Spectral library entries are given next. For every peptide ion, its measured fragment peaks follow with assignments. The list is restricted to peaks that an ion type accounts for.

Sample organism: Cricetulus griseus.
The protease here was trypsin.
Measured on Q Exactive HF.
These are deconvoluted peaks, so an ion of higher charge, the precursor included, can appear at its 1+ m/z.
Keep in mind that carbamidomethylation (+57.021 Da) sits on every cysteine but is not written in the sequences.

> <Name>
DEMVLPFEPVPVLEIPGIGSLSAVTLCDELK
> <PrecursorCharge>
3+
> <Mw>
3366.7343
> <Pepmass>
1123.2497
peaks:
(1659.851 100) "y(16)+"
(1641.845 9) "y(16)-H2O+"
(1392.701 24) "y(13)+"
(1335.669 13) "y(12)+"
(1248.639 8) "y(11)+"
(1157.571 8) "b(10)+"
(1135.562 65) "y(10)+"
(1048.523 27) "y(9)+"
(977.488 35) "y(8)+"
(961.434 7) "b(8)+"
(878.428 31) "y(7)+"
(830.440 31) "y(16)++"
(777.377 21) "y(6)+"
(664.300 25) "y(5)+"
(635.375 21) "int PVPVLE"
(588.270 20) "b(5)+"
(570.288 43) "int PFEPV"
(552.336 15) "int PVLEI"
(504.271 11) "y(4)+"
(475.185 76) "b(4)+"
(471.224 8) "int PFEP"
(439.256 25) "int PVLE"
(393.249 8) "int PVPV"
(376.116 94) "b(3)+"
(374.170 37) "int PFE"
(360.157 7) "int EMV"
(325.187 11) "int PGIG"
(310.212 8) "int VLP"
(277.119 7) "int FE"
(268.163 7) "int IPG"
(245.128 11) "int PF"
(245.076 51) "b(2)+"
(243.133 12) "int LE"
(217.081 7) "a(2)+"
(197.128 8) "int PV"
(169.133 9) "int PV-CO"
(155.081 9) "int PG"
(147.113 9) "y(1)+"
$$$$
Posterior probability: 99%

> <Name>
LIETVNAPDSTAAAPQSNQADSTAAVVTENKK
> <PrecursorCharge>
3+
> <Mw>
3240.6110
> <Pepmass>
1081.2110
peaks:
(2686.275 12) "y(27)+"
(2572.229 5) "y(26)+"
(2501.208 51) "y(25)+"
(2483.178 11) "y(25)-H2O+"
(2289.119 8) "y(23)+"
(2029.985 4) "y(20)+"
(1958.966 12) "y(19)+"
(1887.943 100) "y(18)+"
(1869.912 15) "y(18)-H2O+"
(1662.833 9) "y(16)+"
(1333.684 14) "y(13)+"
(1262.653 14) "y(12)+"
(1147.654 15) "y(11)+"
(1060.590 6) "y(10)+"
(959.560 9) "y(9)+"
(935.968 5) "y(18)-NH3++"
(888.515 13) "y(8)+"
(817.480 12) "y(7)+"
(723.401 6) "b(7)-H2O+"
(718.408 29) "y(6)+"
(619.342 28) "y(5)+"
(555.255 5) "int PQSNQ"
(543.240 8) "int PDSTAA"
(538.323 6) "b(5)-H2O+"
(457.267 7) "b(4)+"
(444.212 5) "int ETVN"
(439.255 17) "b(4)-H2O+"
(389.250 8) "y(3)+"
(386.205 4) "int TVNA"
(356.217 6) "b(3)+"
(315.167 4) "int TVN"
(300.119 6) "int PDS"
(243.143 4) "int NK"
(227.175 25) "b(2)+"
(226.118 8) "int PQ"
(213.087 16) "int PD"
(199.180 36) "a(2)+"
$$$$
Posterior probability: 99%

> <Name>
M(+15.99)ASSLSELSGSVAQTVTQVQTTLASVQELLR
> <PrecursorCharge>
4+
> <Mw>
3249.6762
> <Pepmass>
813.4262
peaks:
(1457.840 7) "y(13)+"
(1358.760 12) "y(12)+"
(1230.697 31) "y(11)+"
(1048.465 32) "b(11)-H2O+"
(1028.620 19) "y(9)+"
(915.525 100) "y(8)+"
(844.489 71) "y(7)+"
(835.384 9) "b(8)+"
(757.450 17) "y(6)+"
(722.300 10) "b(7)+"
(658.395 29) "y(5)+"
(530.329 9) "y(4)+"
(401.286 7) "y(3)+"
(329.183 9) "int QTV"
(311.170 9) "int QTV-H2O"
(288.203 9) "y(2)+"
(286.175 7) "int TLA"
(230.114 19) "int QT"
(228.135 10) "int QV"
(219.079 18) "b(2)+"
(215.138 10) "int TL"
(212.103 10) "int QT-H2O"
(201.123 18) "int SL"
(191.085 8) "a(2)+"
(187.144 11) "int TL-CO"
(175.119 18) "y(1)+"
(173.128 21) "int SL-CO"
(171.113 9) "int VA"
$$$$
Posterior probability: 99%

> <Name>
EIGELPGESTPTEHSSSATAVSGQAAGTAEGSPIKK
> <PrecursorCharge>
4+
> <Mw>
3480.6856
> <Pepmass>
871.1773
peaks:
(3053.494 11) "y(32)+"
(2940.410 100) "y(31)+"
(2922.404 19) "y(31)-H2O+"
(2843.367 10) "y(30)+"
(2657.283 7) "y(28)+"
(2469.220 43) "y(26)+"
(2451.198 8) "y(26)-H2O+"
(2142.080 9) "y(23)+"
(1981.893 5) "b(20)+"
(1500.804 8) "y(16)+"
(1401.733 34) "y(15)+"
(1384.712 4) "y(15)-NH3+"
(1314.693 26) "y(14)+"
(1257.666 5) "y(13)+"
(1129.620 28) "y(12)+"
(1058.584 40) "y(11)+"
(987.547 38) "y(10)+"
(930.523 10) "y(9)+"
(829.481 9) "y(8)+"
(758.443 7) "y(7)+"
(629.400 10) "y(6)+"
(542.283 6) "b(5)+"
(524.270 5) "b(5)-H2O+"
(514.286 6) "a(5)+"
(485.344 11) "y(4)+"
(472.204 5) "int PGEST"
(429.197 17) "b(4)+"
(411.186 21) "b(4)-H2O+"
(300.155 25) "b(3)+"
(284.123 11) "int PGE"
(282.144 5) "b(3)-H2O+"
(275.207 4) "y(2)+"
(243.133 15) "b(2)+"
(225.123 8) "b(2)-H2O+"
(215.139 29) "a(2)+"
(187.071 43) "int GE"
$$$$
Posterior probability: 99%

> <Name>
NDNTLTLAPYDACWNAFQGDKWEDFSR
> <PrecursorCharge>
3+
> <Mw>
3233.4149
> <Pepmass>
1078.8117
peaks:
(2790.243 6) "y(23)+"
(2463.046 45) "y(20)+"
(2445.010 9) "y(20)-H2O+"
(2391.999 100) "y(19)+"
(2131.885 18) "y(17)+"
(2016.868 32) "y(16)+"
(1945.801 12) "y(15)+"
(1785.819 11) "y(14)+"
(1599.720 37) "y(13)+"
(1485.680 26) "y(12)+"
(1414.638 39) "y(11)+"
(1339.082 12) "y(22)++"
(1288.571 9) "y(21)++"
(1267.577 15) "y(10)+"
(1250.540 14) "y(10)-NH3+"
(1196.515 41) "y(19)++"
(1188.003 14) "y(19)-NH3++"
(1139.511 40) "y(9)+"
(967.464 57) "y(7)+"
(839.365 28) "y(6)+"
(755.351 7) "b(7)-NH3+"
(653.287 20) "y(5)+"
(641.291 11) "b(6)-H2O+"
(607.222 9) "int PYDAC"
(540.235 12) "b(5)-H2O+"
(524.250 19) "y(4)+"
(447.185 16) "int APYD"
(445.167 15) "b(4)+"
(428.143 8) "b(4)-NH3+"
(427.157 19) "b(4)-H2O+"
(409.219 47) "y(3)+"
(376.150 29) "int PYD"
(262.151 6) "y(2)+"
(230.077 19) "b(2)+"
(216.098 11) "int NT"
(215.139 13) "int TL"
(187.145 6) "int TL-CO"
(175.119 10) "y(1)+"
(159.091 15) "imm W"
$$$$
Posterior probability: 99%

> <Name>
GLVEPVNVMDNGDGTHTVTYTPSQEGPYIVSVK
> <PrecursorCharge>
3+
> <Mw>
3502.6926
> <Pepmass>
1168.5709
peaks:
(2909.347 7) "y(27)+"
(2433.139 5) "y(23)-NH3+"
(1767.899 5) "y(16)+"
(1668.845 34) "y(15)+"
(1567.796 17) "y(14)+"
(1404.735 32) "y(13)+"
(1303.688 100) "y(12)+"
(1206.637 5) "y(11)+"
(991.547 12) "y(9)+"
(862.505 36) "y(8)+"
(805.483 11) "y(7)+"
(692.364 6) "b(7)-NH3+"
(656.307 10) "int PVNVMD"
(545.366 7) "y(5)+"
(442.193 7) "int PSQE"
(432.281 17) "y(4)+"
(410.239 18) "int PVNV"
(399.223 7) "b(4)+"
(371.229 8) "a(4)+"
(333.213 17) "y(3)+"
(311.171 28) "int PVN"
(270.180 35) "b(3)+"
(229.118 19) "int VE"
(214.118 7) "int VN"
(201.123 5) "int TV"
(197.128 10) "int PV"
(186.123 5) "int VN-CO"
(171.112 26) "b(2)+"
(169.133 17) "int PV-CO"
(147.112 6) "y(1)+"
$$$$
Posterior probability: 99%